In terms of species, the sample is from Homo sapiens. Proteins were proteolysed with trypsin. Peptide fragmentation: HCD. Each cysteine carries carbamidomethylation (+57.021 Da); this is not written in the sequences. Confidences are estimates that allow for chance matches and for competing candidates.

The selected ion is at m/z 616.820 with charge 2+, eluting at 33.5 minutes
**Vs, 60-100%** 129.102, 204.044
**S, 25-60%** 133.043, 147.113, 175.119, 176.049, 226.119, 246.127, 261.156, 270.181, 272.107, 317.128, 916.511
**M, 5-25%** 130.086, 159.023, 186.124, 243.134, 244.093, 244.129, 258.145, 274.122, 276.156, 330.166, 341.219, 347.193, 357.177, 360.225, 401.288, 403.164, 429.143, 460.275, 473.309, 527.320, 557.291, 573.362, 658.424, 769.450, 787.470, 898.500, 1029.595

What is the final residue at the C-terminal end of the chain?
It is lysine (K).

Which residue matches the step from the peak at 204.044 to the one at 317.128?
The interval measures 113.084 and matches leucine or isoleucine (L/I), residue mass 113.084.

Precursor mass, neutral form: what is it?
1231.625 Da, where the mass equals 2 times (m/z − 1.00728).

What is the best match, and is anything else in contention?
[Carbamyl]-CLEEGKLVNK (99%)

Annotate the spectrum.
129.10 [y1-H2O]; 130.09 [y1-NH3]; 133.04 [imm C(cam)]; 147.11 [y1]; 176.05 [a1]; 186.12 [int GK]; 204.04 [b1]; 243.13 [int LE]; 244.13 [y2-NH3]; 261.16 [y2]; 317.13 [b2]; 360.23 [y3]; 473.31 [y4]; 658.42 [y6]; 787.47 [y7]; 898.50 [y8-H2O]; 916.51 [y8]; 1029.60 [y9]

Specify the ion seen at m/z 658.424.
That's y6 at m/z 658.424, in other words the last 6 residues (GKLVNK), charge 1+.

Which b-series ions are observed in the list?
b1 and b2.